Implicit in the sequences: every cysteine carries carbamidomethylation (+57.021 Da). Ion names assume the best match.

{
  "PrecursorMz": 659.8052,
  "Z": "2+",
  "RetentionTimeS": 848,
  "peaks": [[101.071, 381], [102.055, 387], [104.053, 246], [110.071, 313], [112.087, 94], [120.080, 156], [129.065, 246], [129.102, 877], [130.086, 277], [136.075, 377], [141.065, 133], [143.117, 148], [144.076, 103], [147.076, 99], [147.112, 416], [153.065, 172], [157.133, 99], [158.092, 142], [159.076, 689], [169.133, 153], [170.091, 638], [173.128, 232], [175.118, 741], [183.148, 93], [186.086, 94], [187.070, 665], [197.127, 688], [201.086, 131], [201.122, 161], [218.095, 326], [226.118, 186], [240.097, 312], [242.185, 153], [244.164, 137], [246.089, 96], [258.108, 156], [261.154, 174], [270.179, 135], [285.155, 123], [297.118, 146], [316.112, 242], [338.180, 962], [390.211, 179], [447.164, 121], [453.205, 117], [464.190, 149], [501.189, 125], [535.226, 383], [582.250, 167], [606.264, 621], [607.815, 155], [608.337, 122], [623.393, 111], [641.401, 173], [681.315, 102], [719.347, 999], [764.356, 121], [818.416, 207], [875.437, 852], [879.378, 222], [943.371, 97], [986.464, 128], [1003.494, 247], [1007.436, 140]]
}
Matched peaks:
mz,ion
101.07,immonium Q
102.06,immonium E
112.09,immonium R-NH3
158.09,y1-NH3
159.08,a2
175.12,y1
187.07,b2
270.18,internal GVL
285.16,internal QGV
316.11,b3
447.16,y3-NH3
464.19,y3
501.19,b5
535.23,y4
582.25,b6-H2O
606.26,y5
719.35,y6
818.42,y7
875.44,y8
986.46,y9-NH3
1003.49,y9
Best hit: DAEQGVLAACER - 99%
Formula: C52H87N17O21S; Error: -1.9 ppm; Bond coverage: 9 of 11; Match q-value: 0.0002; Measured neutral mass: 1317.596 Da

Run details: Proteins were digested with trypsin. Mass spectrometer: Q Exactive HF. Fragmentation method: HCD.